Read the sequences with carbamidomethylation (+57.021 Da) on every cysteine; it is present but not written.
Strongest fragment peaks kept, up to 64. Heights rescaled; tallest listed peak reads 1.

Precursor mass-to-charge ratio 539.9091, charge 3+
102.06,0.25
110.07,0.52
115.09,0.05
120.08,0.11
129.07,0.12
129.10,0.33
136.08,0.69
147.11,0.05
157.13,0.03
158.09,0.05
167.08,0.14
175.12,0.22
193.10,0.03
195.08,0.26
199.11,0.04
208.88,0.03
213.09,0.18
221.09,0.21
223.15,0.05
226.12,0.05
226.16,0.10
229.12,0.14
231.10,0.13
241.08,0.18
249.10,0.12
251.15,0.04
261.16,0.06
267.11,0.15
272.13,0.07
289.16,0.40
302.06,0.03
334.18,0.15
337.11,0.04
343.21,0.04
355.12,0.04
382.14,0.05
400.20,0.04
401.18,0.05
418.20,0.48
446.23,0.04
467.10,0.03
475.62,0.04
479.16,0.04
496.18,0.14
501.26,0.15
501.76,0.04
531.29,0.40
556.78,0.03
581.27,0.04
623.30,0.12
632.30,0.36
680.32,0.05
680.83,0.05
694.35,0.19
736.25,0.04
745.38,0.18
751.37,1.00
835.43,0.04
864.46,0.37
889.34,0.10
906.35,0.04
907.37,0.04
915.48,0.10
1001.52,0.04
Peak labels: 751.37 -> y6; 136.08 -> imm Y; 110.07 -> imm H; 418.20 -> y3; 531.29 -> y4; 289.16 -> y2; 864.46 -> y7; 102.06 -> a1; 175.12 -> y1; 221.09 -> internal GY; 694.35 -> y5; 241.08 -> b2-H2O; 267.11 -> internal EH; 501.26 -> y8++; 334.18 -> internal IGY; 496.18 -> internal NDEH; 231.10 -> a2; 623.30 -> y10++; 249.10 -> internal EH-H2O; 272.13 -> y2-NH3; 382.14 -> internal DEH; 401.18 -> y3-NH3; 223.15 -> internal HI-CO; 158.09 -> y1-NH3; 680.32 -> y11++; 1001.52 -> y8; 400.20 -> y3-H2O; 251.15 -> internal HI; 355.12 -> b3-H2O; 906.35 -> b8-H2O; 736.25 -> b6-H2O; 556.78 -> y9-H2O++; 193.10 -> internal GY-CO
First choice: EENDEHIGYLENR
Chance of being right: 99%
Chemical formula: C67H100N20O27
Calculated mass: 1616.7067 Da
Share of listed intensity explained: 69%
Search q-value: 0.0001
Protein match: Sucrose synthase (SHCRBa_008_B11_R_90, A0A059Q0B0)
Protein positions: 557-569
Order taken from the database: D4-E5

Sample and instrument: Digestion enzyme: trypsin. Instrument for these spectra: Q Exactive.